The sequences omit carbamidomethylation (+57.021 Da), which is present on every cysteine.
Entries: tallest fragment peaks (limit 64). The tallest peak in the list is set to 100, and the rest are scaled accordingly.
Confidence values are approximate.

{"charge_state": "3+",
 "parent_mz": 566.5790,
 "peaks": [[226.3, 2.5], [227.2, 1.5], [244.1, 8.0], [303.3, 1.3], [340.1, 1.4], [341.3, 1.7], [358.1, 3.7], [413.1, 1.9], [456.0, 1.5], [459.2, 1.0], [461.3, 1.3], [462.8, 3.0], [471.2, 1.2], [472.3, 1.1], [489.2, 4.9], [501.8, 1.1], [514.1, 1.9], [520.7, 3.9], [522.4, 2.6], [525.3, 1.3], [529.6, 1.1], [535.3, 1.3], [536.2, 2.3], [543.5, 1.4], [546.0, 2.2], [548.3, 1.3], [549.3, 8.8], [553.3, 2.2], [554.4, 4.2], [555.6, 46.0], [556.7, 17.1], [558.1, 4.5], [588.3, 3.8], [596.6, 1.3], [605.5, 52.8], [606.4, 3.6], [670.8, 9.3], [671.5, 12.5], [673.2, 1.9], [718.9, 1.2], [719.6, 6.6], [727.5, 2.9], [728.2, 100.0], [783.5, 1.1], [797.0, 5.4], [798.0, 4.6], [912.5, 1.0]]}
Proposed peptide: DQNMVADCSATSDRK
How sure: secure
Mods: only the fixed ones; Error: +0.4 ppm; Bonds covered: 5 of 14; Species: Mus musculus; Order not fixed by the main ion series: D1-Q2, A6-D7, C8-K15
What each peak is:
462.8,y8++
555.6,y10++
605.5,y11++
670.8,y12++
728.2,y13++
244.1,b2
358.1,b3
489.2,b4

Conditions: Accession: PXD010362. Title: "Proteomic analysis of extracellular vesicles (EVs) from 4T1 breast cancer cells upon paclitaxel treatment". Source organism: Mus musculus. Conditions of this sample: strain: 4T1; material: extracellular vesicles; treatment: paclitaxel; time: 72 h; medium: EV-depleted medium with 5% FBS. Instrument = LTQ Orbitrap Elite. Fragment tolerance: 0.5 m/z.